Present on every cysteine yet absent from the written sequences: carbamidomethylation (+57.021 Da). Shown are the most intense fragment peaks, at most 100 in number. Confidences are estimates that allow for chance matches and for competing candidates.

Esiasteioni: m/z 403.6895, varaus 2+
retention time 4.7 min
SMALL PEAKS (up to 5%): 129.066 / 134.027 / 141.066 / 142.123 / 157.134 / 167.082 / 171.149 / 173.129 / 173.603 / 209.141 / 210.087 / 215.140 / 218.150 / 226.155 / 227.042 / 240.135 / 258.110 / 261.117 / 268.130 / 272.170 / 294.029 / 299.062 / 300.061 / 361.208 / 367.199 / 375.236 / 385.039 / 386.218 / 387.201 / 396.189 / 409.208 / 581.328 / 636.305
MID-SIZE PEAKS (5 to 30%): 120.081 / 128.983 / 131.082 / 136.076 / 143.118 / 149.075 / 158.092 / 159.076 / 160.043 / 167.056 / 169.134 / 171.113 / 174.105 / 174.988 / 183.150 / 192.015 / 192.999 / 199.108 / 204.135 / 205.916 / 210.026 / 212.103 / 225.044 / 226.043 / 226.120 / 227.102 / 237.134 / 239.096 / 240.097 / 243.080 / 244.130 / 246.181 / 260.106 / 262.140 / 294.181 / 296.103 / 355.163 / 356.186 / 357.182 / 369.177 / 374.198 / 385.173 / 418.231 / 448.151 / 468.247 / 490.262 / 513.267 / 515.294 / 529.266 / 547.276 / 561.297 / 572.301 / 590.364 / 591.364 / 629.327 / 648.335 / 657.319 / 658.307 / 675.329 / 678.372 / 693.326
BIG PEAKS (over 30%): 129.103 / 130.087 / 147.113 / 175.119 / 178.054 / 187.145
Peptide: MQEGVDK
ID confidence: confident
Formula: C32H55N9O13S; Calculated mass: 805.3640 Da; Share of listed intensity explained: 28%; Bond coverage: 6 of 6; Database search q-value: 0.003; Precursor neutral mass: 805.364 Da
Marked peaks:
* 129.103 = y1-H2O
* 130.087 = y1-NH3
* 147.113 = y1
* 243.080 = b2-NH3
* 244.130 = y2-H2O
* 260.106 = b2
* 262.140 = y2
* 361.208 = y3
* 418.231 = y4
* 529.266 = y5-H2O
* 547.276 = y5
* 657.319 = y6-H2O
* 658.307 = y6-NH3
* 675.329 = y6

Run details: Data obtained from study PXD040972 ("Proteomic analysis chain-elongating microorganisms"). Cell pellets lysed by bead beating in TEAB/NaDOC/B-PER, TCA precipitation, reduction, alkylation, trypsin digestion, HLB SPE; nanoLC C18 (EASY-nLC 1200) with Q Exactive Plus Orbitrap, DDA top 10, label-free quantification. Sample details: organism: Clostridium kluyveri-dominated enrichment culture; material: cell pellet; medium: mineral medium. Digestion protease: trypsin. Fragmentation technique: HCD.